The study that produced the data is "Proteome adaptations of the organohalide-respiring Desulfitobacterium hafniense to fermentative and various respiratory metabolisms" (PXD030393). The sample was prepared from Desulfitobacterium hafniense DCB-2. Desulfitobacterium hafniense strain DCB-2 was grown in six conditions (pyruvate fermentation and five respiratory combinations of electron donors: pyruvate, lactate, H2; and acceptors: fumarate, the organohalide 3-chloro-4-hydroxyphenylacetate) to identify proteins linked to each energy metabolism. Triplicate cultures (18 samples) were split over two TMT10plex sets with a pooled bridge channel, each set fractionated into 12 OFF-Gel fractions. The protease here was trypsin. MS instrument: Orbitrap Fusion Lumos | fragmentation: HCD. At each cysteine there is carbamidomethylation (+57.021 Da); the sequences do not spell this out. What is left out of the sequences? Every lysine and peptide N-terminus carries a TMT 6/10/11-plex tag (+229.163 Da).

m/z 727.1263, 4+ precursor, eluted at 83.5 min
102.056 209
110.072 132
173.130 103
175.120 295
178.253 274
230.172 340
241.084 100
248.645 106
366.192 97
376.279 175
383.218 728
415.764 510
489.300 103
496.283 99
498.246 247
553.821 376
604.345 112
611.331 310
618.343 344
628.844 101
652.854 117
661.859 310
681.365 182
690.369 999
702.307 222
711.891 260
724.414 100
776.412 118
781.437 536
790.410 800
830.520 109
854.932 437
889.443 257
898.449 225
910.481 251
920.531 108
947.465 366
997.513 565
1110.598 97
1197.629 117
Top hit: KQDFEESGAEESLSEGLIDHAR
Conf.: near certain, 99%
Modified residues: only the fixed ones
Calculated mass: 2904.4507 Da
Mass error: +8.7 ppm
Share of listed intensity explained: 80%
Bond coverage: 17 of 21
Taxon: Desulfitobacterium hafniense
Precursor neutral mass: 2904.476 Da
Residues whose order the peaks leave open: K1-D3, A9-E10, H20-A21
Ions assigned: [(102.056, "Imm-E"), (110.072, "Imm-H"), (175.120, "y1"), (230.172, "tag ion"), (366.192, "y3-17"), (383.218, "y3"), (415.764, "b3^2"), (489.300, "b4^2"), (498.246, "y4"), (553.821, "b5^2"), (611.331, "y5"), (618.343, "b6^2"), (652.854, "b7-18^2"), (661.859, "b7^2"), (681.365, "b8-18^2"), (690.369, "b8^2"), (724.414, "y6"), (781.437, "y7"), (790.410, "b10^2"), (830.520, "b3"), (854.932, "b11^2"), (889.443, "b12-18^2"), (898.449, "b12^2"), (910.481, "y8"), (997.513, "y9"), (1110.598, "y10"), (1197.629, "y11")]